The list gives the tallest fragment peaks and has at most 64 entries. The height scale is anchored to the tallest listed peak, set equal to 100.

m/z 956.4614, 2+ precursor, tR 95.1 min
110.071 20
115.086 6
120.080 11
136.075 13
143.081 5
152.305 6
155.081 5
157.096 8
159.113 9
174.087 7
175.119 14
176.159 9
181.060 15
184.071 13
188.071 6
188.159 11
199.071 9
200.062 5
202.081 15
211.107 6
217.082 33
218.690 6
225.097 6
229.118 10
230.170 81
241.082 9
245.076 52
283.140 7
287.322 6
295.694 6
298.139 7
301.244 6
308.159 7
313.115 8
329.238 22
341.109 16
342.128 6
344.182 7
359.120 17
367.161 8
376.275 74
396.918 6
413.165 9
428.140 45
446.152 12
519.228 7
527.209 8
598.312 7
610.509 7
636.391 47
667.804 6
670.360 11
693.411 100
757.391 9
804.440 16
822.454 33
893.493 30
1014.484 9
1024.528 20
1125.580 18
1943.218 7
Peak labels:
693.411: y4
230.170: whole tag
376.275: y1
245.076: b2
636.391: y3
428.140: b4-H2O
822.454: y5
217.082: a2
893.493: y6
1024.528: y7
1125.580: y8
359.120: b3
804.440: y5-H2O
341.109: b3-H2O
202.081: internal-NS
136.075: imm(Y)
184.071: internal-NS-H2O
446.152: b4
229.118: internal-VE
527.209: b5-H2O
344.182: internal-ELT
174.087: internal-NS-CO
211.107: internal-VE-H2O
155.081: internal-GP
What it could be:
* DENSVELTMAEGPYK(tmt) (very strong, 99%)
Theoretical neutral mass: 1910.9134 Da
Share of listed intensity explained: 68%
Backbone bonds with an ion: 10 of 14
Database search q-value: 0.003
Protein: Neutral alpha-glucosidase AB (GANAB, Q14697)
Protein positions: 134-148
Species: Homo sapiens
Residues the ladder does not order: D1-E2, V5-L7, P13-Y14

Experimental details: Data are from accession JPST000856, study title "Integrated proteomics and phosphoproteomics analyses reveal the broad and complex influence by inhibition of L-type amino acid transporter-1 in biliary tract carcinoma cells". Species sampled: Homo sapiens. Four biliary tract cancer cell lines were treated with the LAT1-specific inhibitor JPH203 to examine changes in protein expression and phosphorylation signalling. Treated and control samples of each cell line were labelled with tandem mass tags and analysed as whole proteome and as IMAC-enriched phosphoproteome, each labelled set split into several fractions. The sample: strain: KKU-100; material: biliary tract cancer cells; extract: whole proteome. Enzyme used for proteolysis: trypsin. Recorded on Q Exactive.